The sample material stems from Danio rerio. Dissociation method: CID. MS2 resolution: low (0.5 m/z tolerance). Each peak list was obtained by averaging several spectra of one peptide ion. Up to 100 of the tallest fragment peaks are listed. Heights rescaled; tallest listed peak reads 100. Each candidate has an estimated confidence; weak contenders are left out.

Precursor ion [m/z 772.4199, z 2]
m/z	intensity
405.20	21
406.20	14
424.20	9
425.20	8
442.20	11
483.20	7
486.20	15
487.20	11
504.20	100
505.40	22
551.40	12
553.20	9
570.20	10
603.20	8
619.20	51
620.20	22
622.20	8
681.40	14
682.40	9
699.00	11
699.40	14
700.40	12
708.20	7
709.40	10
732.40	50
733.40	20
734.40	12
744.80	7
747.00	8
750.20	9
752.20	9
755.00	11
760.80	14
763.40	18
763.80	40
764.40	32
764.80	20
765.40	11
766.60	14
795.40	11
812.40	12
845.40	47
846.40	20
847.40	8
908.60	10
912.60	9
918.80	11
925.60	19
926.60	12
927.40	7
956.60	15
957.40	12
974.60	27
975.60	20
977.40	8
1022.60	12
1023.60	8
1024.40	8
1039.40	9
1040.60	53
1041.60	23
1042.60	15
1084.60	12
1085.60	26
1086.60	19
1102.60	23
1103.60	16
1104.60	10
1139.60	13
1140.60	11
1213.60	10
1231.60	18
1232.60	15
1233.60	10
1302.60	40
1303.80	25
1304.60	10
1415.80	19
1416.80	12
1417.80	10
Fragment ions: 405.20 [y3], 424.20 [b4-H2O], 442.20 [b4], 504.20 [y4], 505.40 [y4 isotope], 553.20 [b5-NH3], 570.20 [b5], 619.20 [y5], 620.20 [y5 isotope], 681.40 [b6-H2O], 699.40 [b6], 708.20 [y12++], 732.40 [y6], 733.40 [y6 isotope], 763.80 [precursor-H2O++], 764.40 [precursor-NH3++], 795.40 [b7-NH3], 812.40 [b7], 845.40 [y7], 846.40 [y7 isotope], 908.60 [b8-NH3], 925.60 [b8], 926.60 [b8 isotope], 974.60 [y8], 975.60 [y8 isotope], 1022.60 [b9-H2O], 1023.60 [b9-H2O isotope], 1040.60 [b9], 1041.60 [b9 isotope], 1084.60 [y9-H2O], 1102.60 [y9], 1103.60 [y9 isotope], 1139.60 [b10], 1140.60 [b10 isotope], 1213.60 [y10-H2O], 1231.60 [y10], 1232.60 [y10 isotope], 1302.60 [y11], 1415.80 [y12], 1416.80 [y12 isotope]
What it could be: {"KLAEQELLDVTER": "very high"}
Chemical formula: C66H114N18O24
Monoisotopic mass: 1542.8253 Da
Backbone bonds with an ion: 10 of 12
Residues the ladder does not order: T11-R13